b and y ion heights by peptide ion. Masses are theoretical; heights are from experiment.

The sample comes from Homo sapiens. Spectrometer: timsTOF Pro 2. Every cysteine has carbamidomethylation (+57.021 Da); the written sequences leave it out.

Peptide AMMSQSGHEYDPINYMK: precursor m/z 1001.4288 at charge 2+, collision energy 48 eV
334.125 / 1000 = b3
830.328 / 833 = b8
1334.514 / 802 = b12
441.217 / 667 = y3
549.216 / 587 = b5
1366.610 / 556 = y11
765.396 / 540 = y6
555.260 / 532 = y4
693.269 / 532 = b7
880.423 / 484 = y7
1172.529 / 357 = y9
1043.487 / 317 = y8
1561.641 / 317 = b14
1237.461 / 278 = b11
1668.732 / 222 = y14
1122.434 / 175 = b10

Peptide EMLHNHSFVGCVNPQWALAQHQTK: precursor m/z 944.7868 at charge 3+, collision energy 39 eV
706.316 / 1000 = b12 2+
840.917 / 914 = y14 2+
1096.512 / 902 = b19 2+
763.337 / 879 = b13 2+
896.495 / 718 = y8
448.751 / 701 = y8 2+
1082.574 / 678 = y9
711.368 / 644 = y12 2+
654.346 / 592 = y11 2+
248.160 / 552 = y2
1411.625 / 489 = b12
513.278 / 477 = y4
1160.541 / 471 = b20 2+
656.782 / 425 = b11 2+
762.335 / 362 = b6
712.374 / 351 = y6
875.893 / 161 = b15 2+
1307.686 / 161 = y11

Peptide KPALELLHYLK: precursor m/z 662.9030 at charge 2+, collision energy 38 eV
539.319 / 1000 = b5
765.487 / 855 = b7
560.319 / 843 = y4
902.546 / 655 = b8
423.260 / 470 = y3
915.530 / 450 = y7
1028.614 / 422 = y8
652.403 / 418 = b6
1065.609 / 394 = b9
673.403 / 337 = y5
786.487 / 297 = y6
410.276 / 245 = b4
1196.704 / 209 = y10
1099.651 / 189 = y9

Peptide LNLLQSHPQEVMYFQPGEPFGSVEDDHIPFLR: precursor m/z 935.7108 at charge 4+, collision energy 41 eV
956.465 / 1000 = y17 2+
532.324 / 974 = y4
777.393 / 824 = b13 2+
907.939 / 641 = y16 2+
1020.495 / 527 = y18 2+
766.381 / 476 = y13 2+
645.408 / 432 = y5
630.341 / 428 = b11 2+
814.907 / 410 = y14 2+
580.807 / 366 = b10 2+
1012.521 / 348 = y8
1160.606 / 326 = b10
228.134 / 304 = b2
695.861 / 304 = b12 2+
850.927 / 300 = b14 2+
782.467 / 293 = y6
1259.674 / 267 = b11
1175.561 / 260 = y20 2+
806.452 / 256 = b7
669.393 / 253 = b6
1390.715 / 242 = b12
897.494 / 227 = y7
582.361 / 223 = b5
1384.686 / 198 = y12
1094.029 / 194 = y19 2+
1240.632 / 172 = y10

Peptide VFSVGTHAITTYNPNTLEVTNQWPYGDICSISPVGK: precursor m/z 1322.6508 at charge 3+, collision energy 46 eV
852.423 / 1000 = b16 2+
487.287 / 810 = y5
696.845 / 656 = y13 2+
1023.021 / 629 = b19 2+
1010.993 / 608 = y18 2+
1182.581 / 534 = y21 2+
912.494 / 519 = b9
600.372 / 476 = y6
801.899 / 444 = b15 2+
847.434 / 444 = y8
789.885 / 407 = y14 2+
960.518 / 392 = y9
1075.515 / 386 = y19 2+
1130.566 / 381 = b21 2+
1640.274 / 349 = b29 2+
1391.695 / 344 = b13
1392.683 / 333 = y13
400.255 / 323 = y4
799.410 / 317 = b8
687.404 / 302 = y7
1288.129 / 265 = y23 2+
1287.635 / 254 = b23 2+
728.373 / 53 = b7

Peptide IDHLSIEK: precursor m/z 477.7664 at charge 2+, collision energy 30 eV
476.271 / 1000 = y4
366.177 / 777 = b3
589.356 / 684 = y5
566.293 / 627 = b5
808.420 / 601 = b7
276.155 / 508 = y2
726.414 / 502 = y6
229.118 / 466 = b2
841.441 / 456 = y7
479.261 / 290 = b4

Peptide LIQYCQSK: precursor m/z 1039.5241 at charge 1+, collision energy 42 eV
522.234 / 1000 = y4
518.297 / 655 = b4
355.234 / 609 = b3
806.387 / 586 = b6
893.419 / 558 = b7
813.356 / 535 = y6
685.297 / 523 = y5
678.328 / 500 = b5
926.440 / 402 = y7

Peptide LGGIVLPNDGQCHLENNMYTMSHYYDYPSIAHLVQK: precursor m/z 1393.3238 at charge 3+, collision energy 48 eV
440.287 / 1000 = b5
879.493 / 752 = b9
695.420 / 622 = y6
1433.742 / 456 = y12
553.371 / 442 = b6
764.466 / 379 = b8
1155.652 / 350 = y10
1454.646 / 340 = b25 2+
624.383 / 296 = y5

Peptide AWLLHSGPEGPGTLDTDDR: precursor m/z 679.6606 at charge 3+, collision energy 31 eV
621.247 / 1000 = y5
258.124 / 925 = b2
892.401 / 839 = y8
290.146 / 631 = y2
989.453 / 620 = y9
523.741 / 535 = y10 2+
734.332 / 476 = y6
835.379 / 449 = y7
765.404 / 438 = b7
495.230 / 433 = y9 2+
708.383 / 380 = b6
991.500 / 332 = b9
1046.475 / 300 = y10
1048.521 / 203 = b10
621.351 / 53 = b5